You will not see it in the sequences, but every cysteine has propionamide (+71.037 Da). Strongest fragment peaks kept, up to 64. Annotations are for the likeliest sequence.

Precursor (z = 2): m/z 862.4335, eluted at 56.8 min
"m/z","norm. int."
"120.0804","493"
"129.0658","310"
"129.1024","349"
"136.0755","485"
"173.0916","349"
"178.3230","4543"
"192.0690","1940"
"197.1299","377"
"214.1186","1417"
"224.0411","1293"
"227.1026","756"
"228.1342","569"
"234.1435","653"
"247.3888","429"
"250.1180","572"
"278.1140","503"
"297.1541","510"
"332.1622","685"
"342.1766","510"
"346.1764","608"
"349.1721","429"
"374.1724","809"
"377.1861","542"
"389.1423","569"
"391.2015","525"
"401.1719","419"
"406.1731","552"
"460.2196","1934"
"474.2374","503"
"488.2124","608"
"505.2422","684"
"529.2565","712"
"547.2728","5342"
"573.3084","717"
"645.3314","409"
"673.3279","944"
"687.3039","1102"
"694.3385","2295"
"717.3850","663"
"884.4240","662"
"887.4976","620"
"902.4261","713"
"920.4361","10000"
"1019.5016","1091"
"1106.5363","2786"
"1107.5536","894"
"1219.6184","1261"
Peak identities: y2 +SK 234.14, y3 +D 349.17, y5 +PT 547.27, y6 +F 694.34, y8 +PE 920.44, y9 +V 1019.50, y10 +S 1106.54, y11 +L 1219.62, b2 +GA 129.07, b3 +V 228.13, b4 +N 342.18, b5 +Y 505.24, y1-18 129.10, y5-18 529.26, y8-18 902.43, b5-17 488.21, internal VP 197.13, internal VN 214.12, internal PE 227.10, internal NY-28 250.12, internal NY 278.11, internal FPT 346.18, internal PEF 374.17, F immonium 120.08, Y immonium 136.08
Candidate: GAVNYLSVPEFPTDSK (prob. 99%)
Modified residues: none | Elemental formula: C78H118N18O26 | Precursor mass error: +3.5 ppm | Bonds covered: 11 of 15 | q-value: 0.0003 | Residues whose order the peaks leave open: G1-A2, P9-E10, P12-T13, S15-K16

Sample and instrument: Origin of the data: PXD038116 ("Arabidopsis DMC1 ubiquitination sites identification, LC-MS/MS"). The study asks how the meiotic recombinase DMC1 of Arabidopsis is ubiquitinated and degraded. Recombinant DMC1 expressed in and purified from E. coli was ubiquitinated in vitro and analysed by LC-MS/MS to map ubiquitinated lysines. The sample: organism: Arabidopsis thaliana; material: recombinant DMC1 protein purified from Escherichia coli; treatment: in vitro ubiquitination assay. Digestion: trypsin. The mass spectrometer used for acquisition was Orbitrap Fusion Lumos.